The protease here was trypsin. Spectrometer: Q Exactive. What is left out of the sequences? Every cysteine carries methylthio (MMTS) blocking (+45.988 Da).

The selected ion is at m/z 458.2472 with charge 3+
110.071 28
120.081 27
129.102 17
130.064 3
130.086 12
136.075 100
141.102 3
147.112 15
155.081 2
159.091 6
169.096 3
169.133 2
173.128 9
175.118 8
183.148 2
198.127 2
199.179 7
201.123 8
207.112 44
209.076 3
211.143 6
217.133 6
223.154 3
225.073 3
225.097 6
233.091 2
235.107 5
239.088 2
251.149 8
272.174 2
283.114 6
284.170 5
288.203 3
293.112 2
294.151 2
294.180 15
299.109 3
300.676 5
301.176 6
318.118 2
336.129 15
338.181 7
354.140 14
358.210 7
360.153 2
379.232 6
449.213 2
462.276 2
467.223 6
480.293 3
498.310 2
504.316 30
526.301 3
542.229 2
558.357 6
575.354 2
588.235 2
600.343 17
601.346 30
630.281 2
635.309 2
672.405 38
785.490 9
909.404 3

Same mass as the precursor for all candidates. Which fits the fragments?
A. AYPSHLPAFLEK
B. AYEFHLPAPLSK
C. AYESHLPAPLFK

Candidate C, AYESHLPAPLFK. The number of matched b and y ions is 2 for A, 2 for B and 8 for C.

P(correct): 99%
Annotated peaks: Y immonium (136.075); a2 (207.112); y6 (672.405); y4 (504.316); H immonium (110.071); F immonium (120.081); y1-H2O (129.102); y1 (147.112); y2 (294.180); int(ESH-H2O) (336.129); int(ESH) (354.140); y1-NH3 (130.086); y7 (785.490); int(HL) (251.149); int(SHL) (338.181); int(PLF) (358.210); int(SH) (225.097); int(ESHL) (467.223); int(LPAP) (379.232); int(LP) (211.143); b2 (235.107); int(HL-CO) (223.154); int(PAPLF) (526.301); int(PA-CO) (141.102); int(PA) (169.096); y5 (575.354); int(LP-CO) (183.148); b5 (588.235); int(YE) (293.112)